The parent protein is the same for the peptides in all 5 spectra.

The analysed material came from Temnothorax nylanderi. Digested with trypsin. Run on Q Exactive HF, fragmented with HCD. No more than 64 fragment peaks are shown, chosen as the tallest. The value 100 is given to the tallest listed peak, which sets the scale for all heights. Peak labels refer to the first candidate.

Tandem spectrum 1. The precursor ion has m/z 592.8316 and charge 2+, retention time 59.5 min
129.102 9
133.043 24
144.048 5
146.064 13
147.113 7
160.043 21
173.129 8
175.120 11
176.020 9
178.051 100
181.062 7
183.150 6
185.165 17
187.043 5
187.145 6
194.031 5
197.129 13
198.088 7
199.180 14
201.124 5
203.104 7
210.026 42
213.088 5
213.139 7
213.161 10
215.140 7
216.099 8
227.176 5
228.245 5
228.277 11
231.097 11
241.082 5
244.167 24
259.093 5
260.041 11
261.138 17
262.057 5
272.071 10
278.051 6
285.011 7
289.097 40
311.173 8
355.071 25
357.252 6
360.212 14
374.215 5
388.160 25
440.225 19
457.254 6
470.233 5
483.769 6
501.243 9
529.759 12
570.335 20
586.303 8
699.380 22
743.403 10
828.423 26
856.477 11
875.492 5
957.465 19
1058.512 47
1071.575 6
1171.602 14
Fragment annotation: 828.423 (b7+) | 244.167 (y2+) | 699.380 (b6+) | 570.335 (b5+) | 856.477 (y7+) | 743.403 (y6+) | 129.102 (y1-H2O+) | 311.173 (b3-H2O+) | 173.129 (a2+) | 147.113 (y1+) | 1071.575 (y9+) | 483.769 (y8-H2O++) | 357.252 (y3+) | 201.124 (b2+)
Peptide matches: {"LSQLQEELPK": "firm, 99%"}

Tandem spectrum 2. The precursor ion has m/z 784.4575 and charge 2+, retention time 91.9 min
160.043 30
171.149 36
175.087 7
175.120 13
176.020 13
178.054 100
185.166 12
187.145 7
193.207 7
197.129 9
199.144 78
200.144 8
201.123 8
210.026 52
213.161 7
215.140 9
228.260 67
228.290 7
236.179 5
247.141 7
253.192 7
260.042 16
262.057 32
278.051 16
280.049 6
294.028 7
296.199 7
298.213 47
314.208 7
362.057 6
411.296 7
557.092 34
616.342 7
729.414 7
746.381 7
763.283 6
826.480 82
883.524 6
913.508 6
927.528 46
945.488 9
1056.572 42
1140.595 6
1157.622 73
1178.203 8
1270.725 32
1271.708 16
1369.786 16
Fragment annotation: 826.480 (y7+) | 199.144 (b2+) | 1157.622 (y10+) | 298.213 (b3+) | 927.528 (y8+) | 1056.572 (y9+) | 171.149 (a2+) | 175.120 (y1+) | 185.166 (int VL-CO) | 215.140 (int LT) | 197.129 (int LT-H2O) | 296.199 (int VLT-H2O) | 616.342 (y5+) | 213.161 (int VL) | 411.296 (b4+) | 187.145 (int LT-CO) | 314.208 (int VLT) | 1140.595 (y10-NH3+)
Peptide matches: {"VVVLTETPLAEQLR": "firm, 99%"}

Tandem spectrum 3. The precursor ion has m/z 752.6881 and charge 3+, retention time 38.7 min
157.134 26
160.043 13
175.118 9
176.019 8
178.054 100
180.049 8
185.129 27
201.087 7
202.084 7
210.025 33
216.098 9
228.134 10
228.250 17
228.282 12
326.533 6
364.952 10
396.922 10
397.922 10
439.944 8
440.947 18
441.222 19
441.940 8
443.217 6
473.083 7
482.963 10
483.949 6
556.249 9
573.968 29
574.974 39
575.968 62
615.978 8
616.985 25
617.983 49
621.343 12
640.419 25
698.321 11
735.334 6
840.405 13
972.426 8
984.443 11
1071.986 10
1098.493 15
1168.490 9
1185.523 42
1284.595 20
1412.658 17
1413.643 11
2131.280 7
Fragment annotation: 1185.523 (y11+) | 185.129 (b2+) | 157.134 (a2+) | 1284.595 (y12+) | 441.222 (y3+) | 1412.658 (y13+) | 1098.493 (y10+) | 840.405 (y7+) | 984.443 (y9+) | 698.321 (y13-NH3++) | 1071.986 (y20++) | 556.249 (y4+) | 1168.490 (y11-NH3+) | 175.118 (y1+) | 202.084 (int GSG)
Peptide matches: {"IAETDSQVQVSNGSGNIDHER": "firm, 99%"}

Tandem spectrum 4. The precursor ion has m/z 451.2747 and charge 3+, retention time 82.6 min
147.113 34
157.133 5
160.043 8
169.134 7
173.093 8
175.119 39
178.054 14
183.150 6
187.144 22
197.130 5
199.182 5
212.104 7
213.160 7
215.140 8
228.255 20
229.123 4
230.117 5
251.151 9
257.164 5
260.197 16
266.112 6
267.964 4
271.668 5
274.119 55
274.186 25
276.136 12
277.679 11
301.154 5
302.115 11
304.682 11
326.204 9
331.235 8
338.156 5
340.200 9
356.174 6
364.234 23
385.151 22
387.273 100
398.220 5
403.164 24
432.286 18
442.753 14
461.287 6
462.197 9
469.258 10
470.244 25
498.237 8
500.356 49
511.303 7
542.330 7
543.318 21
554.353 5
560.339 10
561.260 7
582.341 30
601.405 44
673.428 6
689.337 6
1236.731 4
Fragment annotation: 147.113 (y1+) | 582.341 (b5+) | 364.234 (b3+) | 543.318 (y5-NH3+) | 432.286 (y4+) | 260.197 (y2+) | 560.339 (y5+) | 469.258 (int LHFA) | 340.200 (b6++) | 331.235 (y3+) | 511.303 (b4+) | 542.330 (y5-H2O+) | 356.174 (int HFA) | 673.428 (y6+) | 301.154 (int QTA) | 398.220 (int LHF) | 199.182 (a2+) | 271.668 (y5-H2O++)
Peptide matches: {"ILHFAPLQTALK": "firm, 99%"}

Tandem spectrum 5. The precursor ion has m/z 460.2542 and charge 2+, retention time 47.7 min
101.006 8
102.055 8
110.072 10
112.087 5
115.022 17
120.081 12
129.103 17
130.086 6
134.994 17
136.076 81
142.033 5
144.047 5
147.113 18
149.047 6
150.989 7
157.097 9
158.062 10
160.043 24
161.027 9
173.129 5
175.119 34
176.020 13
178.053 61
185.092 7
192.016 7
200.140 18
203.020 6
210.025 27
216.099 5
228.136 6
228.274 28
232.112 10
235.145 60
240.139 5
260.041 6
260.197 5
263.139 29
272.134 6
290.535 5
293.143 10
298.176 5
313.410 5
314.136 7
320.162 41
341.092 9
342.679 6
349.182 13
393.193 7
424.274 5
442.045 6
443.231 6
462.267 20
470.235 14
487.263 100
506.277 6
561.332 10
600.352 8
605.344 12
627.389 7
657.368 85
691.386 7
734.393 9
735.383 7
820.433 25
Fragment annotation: 487.263 (y4+) | 657.368 (y6+) | 136.076 (Imm-Y) | 235.145 (a2+) | 320.162 (b3+) | 175.119 (y1+) | 263.139 (b2+) | 820.433 (y7+) | 470.235 (y4-NH3+) | 600.352 (y5+) | 272.134 (y2-NH3+) | 112.087 (Imm-R-NH3) | 216.099 (int TN)
Peptide matches: {"VYGIPTNR": "firm, 98%"}

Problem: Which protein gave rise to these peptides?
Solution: E1 ubiquitin-activating enzyme (LOC112451892, A0A6J1PDP3, Temnothorax curvispinosus).

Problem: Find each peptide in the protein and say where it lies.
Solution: VVVLTETPLAEQLR (182-195), ILHFAPLQTALK (321-332), VYGIPTNR (792-799), IAETDSQVQVSNGSGNIDHER (824-844), LSQLQEELPK (845-854).

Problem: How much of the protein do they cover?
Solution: The peptides include 65 of the 1071 residues of the protein (6%).